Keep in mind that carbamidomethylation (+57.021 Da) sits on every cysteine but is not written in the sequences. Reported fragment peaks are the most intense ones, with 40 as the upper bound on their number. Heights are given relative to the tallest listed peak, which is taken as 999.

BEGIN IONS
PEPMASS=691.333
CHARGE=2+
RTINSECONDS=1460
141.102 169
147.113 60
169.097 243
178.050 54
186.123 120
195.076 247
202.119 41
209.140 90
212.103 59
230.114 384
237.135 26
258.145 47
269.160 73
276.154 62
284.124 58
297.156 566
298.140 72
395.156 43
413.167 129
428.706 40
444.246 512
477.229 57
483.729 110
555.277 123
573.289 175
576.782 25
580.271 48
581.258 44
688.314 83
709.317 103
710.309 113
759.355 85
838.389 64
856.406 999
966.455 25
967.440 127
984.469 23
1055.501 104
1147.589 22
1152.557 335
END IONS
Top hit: TQPAQPADEPAEK
Match confidence: 99%
Calculated mass: 1380.6521 Da | Backbone bonds with an ion: 10 of 12 | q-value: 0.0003 | Precursor neutral mass: 1380.651 Da | Order not shown by the fragments: T1-Q2, P10-A11
Matched peaks:
856.406 y8
297.156 int. QPA
444.246 y4
230.114 b2
1152.557 y11
169.097 int. PA
573.289 y5
141.102 int. PA-CO
413.167 int. PADE
967.440 y9-NH3
555.277 y5-H2O
483.729 y9-H2O^2+
1055.501 y10
759.355 y7
688.314 y6
298.140 int. EPA
838.389 y8-H2O
276.154 y2
147.113 y1
212.103 b2-H2O
284.124 int. PAD
580.271 int. PAQPAD
258.145 y2-H2O
581.258 int. PADEPA
202.119 a2
428.706 y8^2+
576.782 y11^2+
966.455 y9-H2O
984.469 y9

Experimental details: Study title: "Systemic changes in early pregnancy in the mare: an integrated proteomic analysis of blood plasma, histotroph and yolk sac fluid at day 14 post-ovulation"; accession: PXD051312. The sample is from Equus caballus. Digestion: trypsin. Peptide fragmentation: HCD.